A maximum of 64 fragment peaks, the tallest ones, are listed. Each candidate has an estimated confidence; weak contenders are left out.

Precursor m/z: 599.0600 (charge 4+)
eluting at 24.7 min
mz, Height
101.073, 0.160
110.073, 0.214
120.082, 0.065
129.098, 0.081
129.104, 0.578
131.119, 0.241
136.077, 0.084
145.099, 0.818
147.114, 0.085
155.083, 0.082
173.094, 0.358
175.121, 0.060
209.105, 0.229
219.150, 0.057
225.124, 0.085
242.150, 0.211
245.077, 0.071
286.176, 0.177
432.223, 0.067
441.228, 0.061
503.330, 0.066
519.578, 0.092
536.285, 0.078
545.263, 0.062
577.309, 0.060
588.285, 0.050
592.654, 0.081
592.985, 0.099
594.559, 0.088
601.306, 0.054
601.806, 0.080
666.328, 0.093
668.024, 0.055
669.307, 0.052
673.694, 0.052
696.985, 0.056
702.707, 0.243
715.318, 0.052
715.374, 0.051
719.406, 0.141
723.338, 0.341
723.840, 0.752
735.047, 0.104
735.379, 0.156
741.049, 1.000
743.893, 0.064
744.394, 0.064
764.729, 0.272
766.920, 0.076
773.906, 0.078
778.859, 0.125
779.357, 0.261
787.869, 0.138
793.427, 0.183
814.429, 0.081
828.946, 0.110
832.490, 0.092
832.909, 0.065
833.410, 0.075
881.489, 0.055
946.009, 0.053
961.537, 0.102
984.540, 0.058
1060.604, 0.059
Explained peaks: [(741.049, "y19+++"), (145.099, "a2+"), (129.104, "y1-H2O+"), (173.094, "b2+"), (764.729, "y20+++"), (702.707, "y18+++"), (101.073, "Imm-Q"), (719.406, "y6+"), (961.537, "y8+"), (832.490, "y7+"), (594.559, "parent-H2O++++"), (147.114, "y1+"), (155.083, "b2-H2O+"), (766.920, "y13++"), (503.330, "y4+"), (1060.604, "y9+"), (881.489, "y15++"), (946.009, "y16++"), (673.694, "y17+++")]
Candidate: TADSQETKESQKVELSESRLK 0.99
Modified residues: none
Matched intensity: 45%
Protein match: DNA replication licensing factor MCM3 (MCM3, P25205)
Observed mass: 2392.211 Da

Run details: Source species: Homo sapiens. The peptides come from proteins digested with trypsin. How were the ions fragmented? By HCD.